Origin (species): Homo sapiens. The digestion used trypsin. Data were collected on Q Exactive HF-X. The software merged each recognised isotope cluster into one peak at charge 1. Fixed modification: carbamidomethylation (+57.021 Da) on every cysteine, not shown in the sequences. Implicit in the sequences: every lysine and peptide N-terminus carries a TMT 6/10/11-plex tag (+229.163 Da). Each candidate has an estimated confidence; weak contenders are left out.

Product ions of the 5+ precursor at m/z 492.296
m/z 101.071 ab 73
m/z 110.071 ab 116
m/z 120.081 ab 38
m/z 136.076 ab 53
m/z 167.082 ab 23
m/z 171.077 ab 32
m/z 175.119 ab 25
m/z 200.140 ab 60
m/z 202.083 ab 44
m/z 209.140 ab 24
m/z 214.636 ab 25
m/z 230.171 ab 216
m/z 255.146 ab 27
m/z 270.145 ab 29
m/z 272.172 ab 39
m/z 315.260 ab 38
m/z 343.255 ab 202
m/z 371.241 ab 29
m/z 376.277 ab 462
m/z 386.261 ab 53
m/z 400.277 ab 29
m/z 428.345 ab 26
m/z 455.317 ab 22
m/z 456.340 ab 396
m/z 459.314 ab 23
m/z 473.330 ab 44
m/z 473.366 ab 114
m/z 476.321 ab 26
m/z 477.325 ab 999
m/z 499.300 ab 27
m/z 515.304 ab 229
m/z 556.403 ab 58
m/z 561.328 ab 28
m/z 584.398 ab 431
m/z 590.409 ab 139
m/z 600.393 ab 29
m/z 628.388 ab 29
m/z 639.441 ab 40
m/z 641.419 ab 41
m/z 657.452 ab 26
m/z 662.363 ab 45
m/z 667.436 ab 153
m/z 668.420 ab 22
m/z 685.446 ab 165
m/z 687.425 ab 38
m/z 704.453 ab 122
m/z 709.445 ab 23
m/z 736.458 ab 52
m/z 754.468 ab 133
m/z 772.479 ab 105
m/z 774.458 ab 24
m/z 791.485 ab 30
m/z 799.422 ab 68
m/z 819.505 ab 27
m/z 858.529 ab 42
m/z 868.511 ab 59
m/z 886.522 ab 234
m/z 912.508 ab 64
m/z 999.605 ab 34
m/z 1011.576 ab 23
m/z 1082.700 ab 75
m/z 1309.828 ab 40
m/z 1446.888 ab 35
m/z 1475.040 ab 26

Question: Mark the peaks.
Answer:
mz,ion
101.071,Q immonium
110.071,H immonium
136.076,Y immonium
175.119,y1
230.171,tag ion
255.146,y2-NH3
272.172,y2
371.241,y3
400.277,b2
499.300,y4
515.304,b3
600.393,a4
628.388,b4
662.363,y5
799.422,y6
912.508,y7
1011.576,y8
1082.700,b6
1309.828,b8
1446.888,b9

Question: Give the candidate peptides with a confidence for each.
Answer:
1) GLDIPKVQHVIHYQVPR	98%

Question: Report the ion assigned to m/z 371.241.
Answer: m/z: 371.241 | Ion: y3 | Description: the last 3 residues (VPR), charge 1+

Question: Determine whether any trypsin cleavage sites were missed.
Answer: The missed-cleavage count is 1, with no cut after K6.